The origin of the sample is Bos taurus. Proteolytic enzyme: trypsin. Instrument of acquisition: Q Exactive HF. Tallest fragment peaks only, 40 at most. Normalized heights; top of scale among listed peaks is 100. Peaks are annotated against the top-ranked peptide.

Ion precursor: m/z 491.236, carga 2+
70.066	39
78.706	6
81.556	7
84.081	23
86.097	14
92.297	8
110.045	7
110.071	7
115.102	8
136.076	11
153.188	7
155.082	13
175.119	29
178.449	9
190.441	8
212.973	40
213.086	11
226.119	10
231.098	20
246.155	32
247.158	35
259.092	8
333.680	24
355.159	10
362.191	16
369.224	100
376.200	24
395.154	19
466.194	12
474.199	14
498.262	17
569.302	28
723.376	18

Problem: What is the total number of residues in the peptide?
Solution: 9 residues.

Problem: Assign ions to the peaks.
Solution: 175.119 -> y1, 369.224 -> y3, 498.262 -> y4, 569.302 -> y5, 333.680 -> y6²⁺, 723.376 -> y7, 362.191 -> y7²⁺, 259.092 -> b2, 395.154 -> b4-H2O, 466.194 -> b5-H2O, 231.098 -> a2, 155.082 -> int GP, 226.119 -> int GPA, 355.159 -> int EGPA, 70.066 -> Imm-P

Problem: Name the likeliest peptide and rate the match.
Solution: EEGPAEPPR [firm]

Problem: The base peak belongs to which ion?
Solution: The signal at m/z 369.224 corresponds to y3, namely the last 3 residues (PPR), charge 1+.

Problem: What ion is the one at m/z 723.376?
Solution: The peak at m/z 723.376 belongs to y7, i.e. the last 7 residues (GPAEPPR), charge 1+.

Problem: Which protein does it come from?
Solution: Clustered mitochondria protein homolog (CLUH, A0A3Q1LJJ5), residues 207 to 215.

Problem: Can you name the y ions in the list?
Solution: y1, y3, y4, y5, y6 and y7.